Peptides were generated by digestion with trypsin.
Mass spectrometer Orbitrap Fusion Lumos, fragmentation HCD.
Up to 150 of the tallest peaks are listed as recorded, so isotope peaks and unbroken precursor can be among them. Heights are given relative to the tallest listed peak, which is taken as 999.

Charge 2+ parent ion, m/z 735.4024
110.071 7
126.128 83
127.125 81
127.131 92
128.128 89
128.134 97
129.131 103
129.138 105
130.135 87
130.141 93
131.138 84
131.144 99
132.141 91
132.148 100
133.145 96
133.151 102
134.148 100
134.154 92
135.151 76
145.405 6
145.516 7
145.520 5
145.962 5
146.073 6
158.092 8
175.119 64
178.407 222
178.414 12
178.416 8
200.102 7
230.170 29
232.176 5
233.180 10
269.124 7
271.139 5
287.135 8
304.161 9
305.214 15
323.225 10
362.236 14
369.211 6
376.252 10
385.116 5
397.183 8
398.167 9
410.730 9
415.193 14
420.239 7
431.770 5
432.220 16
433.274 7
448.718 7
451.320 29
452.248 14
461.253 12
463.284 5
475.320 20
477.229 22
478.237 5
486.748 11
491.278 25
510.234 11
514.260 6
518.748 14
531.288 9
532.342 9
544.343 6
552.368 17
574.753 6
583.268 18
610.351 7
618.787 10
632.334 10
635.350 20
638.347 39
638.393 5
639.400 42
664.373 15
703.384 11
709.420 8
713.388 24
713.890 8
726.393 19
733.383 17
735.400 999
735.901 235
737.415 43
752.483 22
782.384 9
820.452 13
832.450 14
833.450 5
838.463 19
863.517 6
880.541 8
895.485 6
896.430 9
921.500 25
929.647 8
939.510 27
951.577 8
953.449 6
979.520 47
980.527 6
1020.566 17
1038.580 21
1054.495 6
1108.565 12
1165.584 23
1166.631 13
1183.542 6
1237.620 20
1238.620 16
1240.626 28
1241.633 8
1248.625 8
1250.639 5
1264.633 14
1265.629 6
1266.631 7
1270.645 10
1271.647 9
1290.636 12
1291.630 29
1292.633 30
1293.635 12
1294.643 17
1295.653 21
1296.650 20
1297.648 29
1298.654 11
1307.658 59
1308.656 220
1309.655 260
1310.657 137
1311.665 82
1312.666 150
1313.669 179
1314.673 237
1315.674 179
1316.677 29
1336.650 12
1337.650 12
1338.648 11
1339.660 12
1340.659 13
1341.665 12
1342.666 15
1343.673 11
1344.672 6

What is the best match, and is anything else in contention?
[+304.2071]-GEFVTTVQQ[+0.9840]R
Confidence: secure
Runners-up: n/a

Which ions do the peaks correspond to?
126.13 (reporter ion); 127.13 (reporter ion); 127.13 (reporter ion); 128.13 (reporter ion); 128.13 (reporter ion); 129.13 (reporter ion); 129.14 (reporter ion); 130.14 (reporter ion); 130.14 (reporter ion); 131.14 (reporter ion); 131.14 (reporter ion); 132.14 (reporter ion); 132.15 (reporter ion); 133.15 (reporter ion); 133.15 (reporter ion); 134.15 (reporter ion); 134.15 (reporter ion); 135.15 (reporter ion); 158.09 (y1-NH3); 175.12 (y1); 287.14 (y2-NH3); 304.16 (y2); 305.21 (whole tag); 362.24 (b1); 415.19 (y3-NH3); 432.22 (y3); 463.28 (a2); 491.28 (b2); 514.26 (y4-NH3); 531.29 (y4); 610.35 (a3); 632.33 (y5); 638.35 (b3); 709.42 (a4); 726.39 (prec-H2O²⁺); 733.38 (y6); 735.40 (prec²⁺); 735.90 (prec²⁺+i); 737.42 (b4); 820.45 (b5-H2O); 832.45 (y7); 833.45 (y7+i); 838.46 (b5); 921.50 (b6-H2O); 939.51 (b6); 979.52 (y8); 980.53 (y8+i); 1020.57 (b7-H2O); 1038.58 (b7); 1108.57 (y9); 1166.63 (b8)

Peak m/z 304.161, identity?
m/z 304.161 is y2: the last 2 residues (QR), charge 1+.

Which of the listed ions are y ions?
y1, y2, y3, y4, y5, y6, y7, y8 and y9.

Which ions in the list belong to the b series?
b1, b2, b3, b4, b5, b6, b7 and b8.